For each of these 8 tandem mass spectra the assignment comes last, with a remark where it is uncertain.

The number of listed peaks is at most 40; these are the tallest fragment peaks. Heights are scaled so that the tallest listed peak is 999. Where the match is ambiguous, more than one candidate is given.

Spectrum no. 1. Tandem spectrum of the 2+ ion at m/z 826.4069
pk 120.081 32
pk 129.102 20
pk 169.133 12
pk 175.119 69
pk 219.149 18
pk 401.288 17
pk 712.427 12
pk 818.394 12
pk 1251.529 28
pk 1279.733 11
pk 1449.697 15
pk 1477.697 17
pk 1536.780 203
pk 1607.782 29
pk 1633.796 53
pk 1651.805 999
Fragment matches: y1 at 175.119, y3 at 401.288, y13 at 1536.780, b11 at 1251.529, b13 at 1477.697, a13 at 1449.697, parent at 1651.805
Candidates:
* DSHSLTTNIMEILR with a sodium ion in place of a proton (+21.982 Da) (unlocalised) [0.40]

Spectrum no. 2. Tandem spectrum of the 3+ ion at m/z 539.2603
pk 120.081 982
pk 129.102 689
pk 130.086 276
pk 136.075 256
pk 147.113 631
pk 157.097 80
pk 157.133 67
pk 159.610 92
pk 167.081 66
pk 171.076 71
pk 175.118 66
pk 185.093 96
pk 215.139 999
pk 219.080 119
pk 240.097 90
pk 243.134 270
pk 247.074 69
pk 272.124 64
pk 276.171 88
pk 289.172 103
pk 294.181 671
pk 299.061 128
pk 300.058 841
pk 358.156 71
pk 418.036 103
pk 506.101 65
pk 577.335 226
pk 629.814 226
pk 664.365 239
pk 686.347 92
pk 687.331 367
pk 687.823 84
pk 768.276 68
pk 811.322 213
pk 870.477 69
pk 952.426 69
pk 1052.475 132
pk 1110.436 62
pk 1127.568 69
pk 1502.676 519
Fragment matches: y1 at 147.113, y2 at 294.181, y5 at 577.335, y5^2 at 289.172, y6 at 664.365, y10 at 1127.568, y11^2 at 629.814, y12^2 at 687.331, y13 at 1502.676, b2 at 243.134, b3 at 358.156, b6 at 768.276, y1-H2O at 129.102, y1-NH3 at 130.086, y2-H2O at 276.171, a2 at 215.139, internal-SP-CO at 157.097, internal-SP-H2O at 167.081, internal-SP at 185.093, internal-DM-CO at 219.080, internal-DM at 247.074, internal-SPS at 272.124, immonium F at 120.081
Candidates:
* LEDMEQALSPSVFK with a sodium ion in place of a proton (+21.982 Da); the site is not settled [0.90]
Protein: Plasma protease C1 inhibitor (SERPING1, P05155) | Location: 367-380 | Taxon: Homo sapiens

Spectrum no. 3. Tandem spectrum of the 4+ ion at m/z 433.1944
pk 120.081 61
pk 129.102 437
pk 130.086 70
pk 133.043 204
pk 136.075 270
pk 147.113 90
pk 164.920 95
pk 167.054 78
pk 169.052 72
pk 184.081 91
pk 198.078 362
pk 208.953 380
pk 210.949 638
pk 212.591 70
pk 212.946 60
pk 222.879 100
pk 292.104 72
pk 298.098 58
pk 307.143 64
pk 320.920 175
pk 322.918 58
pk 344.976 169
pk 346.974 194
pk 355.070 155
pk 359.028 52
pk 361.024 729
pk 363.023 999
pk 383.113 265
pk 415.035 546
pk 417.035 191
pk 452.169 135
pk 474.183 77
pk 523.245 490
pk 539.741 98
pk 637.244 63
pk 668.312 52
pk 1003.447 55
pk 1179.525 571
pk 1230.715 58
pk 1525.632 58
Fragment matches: y1 at 147.113, y2 at 307.143, y8^2 at 539.741, y9 at 1179.525, y11^2 at 668.312, b3^2 at 198.078, b4 at 452.169, y1-H2O at 129.102, y1-NH3 at 130.086, immonium C(cam) at 133.043
Candidates:
* PC[+57.0215]HGVTC[+57.0215]RPQETC[+57.0215]K [0.90]
Modifications: carbamidomethylation on C2, carbamidomethylation on C7 and carbamidomethylation on C13 | Protein: IgGFc-binding protein (FCGBP, Q9Y6R7) | Taxon: Homo sapiens | Peptide ends: one end was not made by the enzyme

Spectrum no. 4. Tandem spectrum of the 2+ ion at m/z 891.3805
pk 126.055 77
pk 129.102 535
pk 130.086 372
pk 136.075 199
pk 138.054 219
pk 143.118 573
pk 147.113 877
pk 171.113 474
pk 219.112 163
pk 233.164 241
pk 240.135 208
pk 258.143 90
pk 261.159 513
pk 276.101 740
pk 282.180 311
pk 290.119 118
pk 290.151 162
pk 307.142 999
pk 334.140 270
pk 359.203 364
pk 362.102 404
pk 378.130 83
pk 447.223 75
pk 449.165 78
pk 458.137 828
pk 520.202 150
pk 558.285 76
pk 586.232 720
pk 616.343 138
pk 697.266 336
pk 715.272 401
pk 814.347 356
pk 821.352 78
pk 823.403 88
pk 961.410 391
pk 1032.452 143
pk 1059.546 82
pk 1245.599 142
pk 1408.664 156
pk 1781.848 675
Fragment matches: y1 at 147.113, y2 at 307.142, y3 at 458.137, y4 at 586.232, y5 at 715.272, y6 at 814.347, y7 at 961.410, y8 at 1032.452, b2 at 171.113, b8 at 821.352, y1-H2O at 129.102, y1-NH3 at 130.086, y2-NH3 at 290.119, y5-H2O at 697.266, a2 at 143.118, internal-FA at 219.112, internal-EK-H2O at 240.135, internal-EK at 258.143, internal-FAA at 290.151, internal-DFA at 334.140, internal-MDD at 362.102, internal-DDF at 378.130, internal-AFVE at 447.223, internal-DDFA at 449.165
Candidates:
* AVMDDFAAFVEKC[+47.9847]C[+57.0215]K [0.90]
Modifications: trioxidation on C13 and carbamidomethylation on C14 | Protein: Albumin (ALB, P02768) | Location: 570-584 | Taxon: Homo sapiens

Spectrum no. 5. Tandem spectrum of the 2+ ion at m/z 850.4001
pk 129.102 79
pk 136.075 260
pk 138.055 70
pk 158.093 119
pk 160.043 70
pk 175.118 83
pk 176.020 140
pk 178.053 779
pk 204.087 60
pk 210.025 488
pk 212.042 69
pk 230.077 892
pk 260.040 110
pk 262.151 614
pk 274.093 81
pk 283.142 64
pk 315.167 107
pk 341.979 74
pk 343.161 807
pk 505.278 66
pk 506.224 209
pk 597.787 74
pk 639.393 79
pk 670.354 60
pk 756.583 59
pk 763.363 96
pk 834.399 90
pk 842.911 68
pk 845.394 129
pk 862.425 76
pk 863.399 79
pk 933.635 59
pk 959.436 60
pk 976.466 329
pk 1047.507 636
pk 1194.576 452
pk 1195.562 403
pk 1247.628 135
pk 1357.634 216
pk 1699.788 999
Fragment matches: y1 at 175.118, y2 at 262.151, y4 at 505.278, y6 at 763.363, y7 at 862.425, y8 at 976.466, y9 at 1047.507, y10 at 1194.576, y10^2 at 597.787, y11 at 1357.634, b2 at 230.077, b3 at 343.161, b4 at 506.224, y1-NH3 at 158.093, y7-NH3 at 845.394, y8-NH3 at 959.436, a3 at 315.167, parent at 1699.788, immonium Y at 136.075
Candidates:
* [+57.0215]-GDLYFANVEEKDSR [0.60]
* GD[+57.0215]LYFANVEEKDSR [0.15]
These differ only in where the modification sits.

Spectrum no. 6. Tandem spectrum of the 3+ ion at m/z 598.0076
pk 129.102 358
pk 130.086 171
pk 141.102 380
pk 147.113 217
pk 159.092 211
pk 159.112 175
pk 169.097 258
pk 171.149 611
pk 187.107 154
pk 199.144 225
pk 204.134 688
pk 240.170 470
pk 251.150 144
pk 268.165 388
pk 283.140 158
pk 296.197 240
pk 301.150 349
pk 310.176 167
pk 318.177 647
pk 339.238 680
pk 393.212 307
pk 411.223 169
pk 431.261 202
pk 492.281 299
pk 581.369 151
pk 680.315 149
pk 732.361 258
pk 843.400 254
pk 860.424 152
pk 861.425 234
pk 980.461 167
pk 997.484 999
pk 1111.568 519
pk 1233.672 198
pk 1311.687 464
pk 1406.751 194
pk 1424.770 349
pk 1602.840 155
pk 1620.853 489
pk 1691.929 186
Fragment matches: y1 at 147.113, y10 at 1311.687, y11 at 1424.770, y14 at 1691.929, y1-H2O at 129.102, y1-NH3 at 130.086, y11-H2O at 1406.751
Candidates:
* VPGLIEGNEYRFRIK as its M+1 isotope [0.60]

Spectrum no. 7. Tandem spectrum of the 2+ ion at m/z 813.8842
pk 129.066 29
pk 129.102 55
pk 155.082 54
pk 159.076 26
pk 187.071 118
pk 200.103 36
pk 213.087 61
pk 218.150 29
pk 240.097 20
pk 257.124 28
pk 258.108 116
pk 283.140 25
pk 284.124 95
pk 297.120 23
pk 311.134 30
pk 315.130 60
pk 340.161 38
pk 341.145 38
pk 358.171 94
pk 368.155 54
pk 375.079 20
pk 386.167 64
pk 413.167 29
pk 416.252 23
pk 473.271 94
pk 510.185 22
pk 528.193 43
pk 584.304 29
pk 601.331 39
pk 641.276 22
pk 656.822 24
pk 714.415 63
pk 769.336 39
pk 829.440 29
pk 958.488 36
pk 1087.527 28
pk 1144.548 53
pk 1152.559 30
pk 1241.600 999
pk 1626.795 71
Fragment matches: y2 at 218.150, y4 at 416.252, y5 at 473.271, y6 at 601.331, y7 at 714.415, y8 at 829.440, y9 at 958.488, y10 at 1087.527, y11 at 1144.548, y12 at 1241.600, y13^2 at 656.822, b2 at 187.071, b3 at 258.108, b4 at 315.130, b5 at 386.167, y6-NH3 at 584.304, b3-H2O at 240.097, b4-H2O at 297.120, b5-H2O at 368.155, a2 at 159.076, a5 at 358.171, internal-AG at 129.066, internal-PG at 155.082, internal-AGA at 200.103, internal-QGP at 283.140, internal-PGE at 284.124, internal-PGEE at 413.167, internal-PGEED at 528.193, internal-PGEEDI at 641.276
Candidates:
* GEAGAPGEEDIQGPTKA [0.99]
Modifications: none | Protein: Secretogranin-1 (CHGB, P05060) | Location: 102-118 | Taxon: Homo sapiens | Peptide ends: one end was not made by the enzyme

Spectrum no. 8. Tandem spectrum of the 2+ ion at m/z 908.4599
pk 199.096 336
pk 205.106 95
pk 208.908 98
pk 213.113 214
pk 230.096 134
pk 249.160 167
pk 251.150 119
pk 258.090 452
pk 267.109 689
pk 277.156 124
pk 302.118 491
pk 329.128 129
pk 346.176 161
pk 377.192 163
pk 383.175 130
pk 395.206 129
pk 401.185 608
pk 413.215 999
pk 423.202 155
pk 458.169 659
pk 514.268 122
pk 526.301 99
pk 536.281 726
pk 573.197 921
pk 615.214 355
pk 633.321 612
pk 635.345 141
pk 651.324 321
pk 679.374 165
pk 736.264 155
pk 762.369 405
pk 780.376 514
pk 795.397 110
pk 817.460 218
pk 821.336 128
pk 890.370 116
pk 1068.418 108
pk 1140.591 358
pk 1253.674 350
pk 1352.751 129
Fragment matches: y4 at 536.281, y5 at 635.345, b2 at 267.109, b3 at 395.206, b3-H2O at 377.192
Candidates:
* HEKTVDIYGHVTLM[+15.9949]R as its M+1 isotope [0.35]

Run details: This one is from Homo sapiens. Protein digestion was performed with trypsin. Run on Q Exactive. Note that fragments of known charge are reported as if singly charged.